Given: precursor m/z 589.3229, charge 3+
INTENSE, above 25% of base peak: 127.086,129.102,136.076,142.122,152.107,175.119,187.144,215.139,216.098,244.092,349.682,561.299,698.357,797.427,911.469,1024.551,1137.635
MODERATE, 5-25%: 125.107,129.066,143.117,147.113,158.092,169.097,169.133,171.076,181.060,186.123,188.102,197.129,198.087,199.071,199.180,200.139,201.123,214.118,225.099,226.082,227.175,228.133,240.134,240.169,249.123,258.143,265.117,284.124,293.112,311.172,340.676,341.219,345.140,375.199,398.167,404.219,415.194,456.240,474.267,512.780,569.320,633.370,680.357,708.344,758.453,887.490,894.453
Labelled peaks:
175.119 y1 +R
375.199 y3 +AE
188.102 y3^2+
474.267 y4 +V
561.299 y5 +S
698.357 y6 +H
349.682 y6^2+
797.427 y7 +V
911.469 y8 +N
456.240 y8^2+
1024.551 y9 +L
512.780 y9^2+
1137.635 y10 +L
569.320 y10^2+
215.139 b2 +LT
158.092 y1-NH3
340.676 y6-H2O^2+
197.129 b2-H2O
311.172 b3-H2O
187.144 a2
186.123 internal NV-CO
198.087 internal TN-H2O
199.180 internal LL-CO
200.139 internal LN-CO
214.118 internal NV
216.098 internal TN
225.099 internal HS
226.082 internal NE-H2O
227.175 internal LL
228.133 internal LN
240.134 internal SVA-H2O
244.092 internal NE
258.143 internal SVA
341.219 internal LLN
345.140 internal TNE
415.194 internal NEK(carb)
First choice: LTNEK(carb)LLNVHSVAER
Confidence: tentative, 60%
Competing matches: (carb)-LTNEKLLNVHSVAER [doubtful, 25%]
Positional isomers that this scan does not fully resolve.
Observed mass: 1764.947 Da

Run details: Proteins were proteolysed with trypsin. Fragmentation by HCD.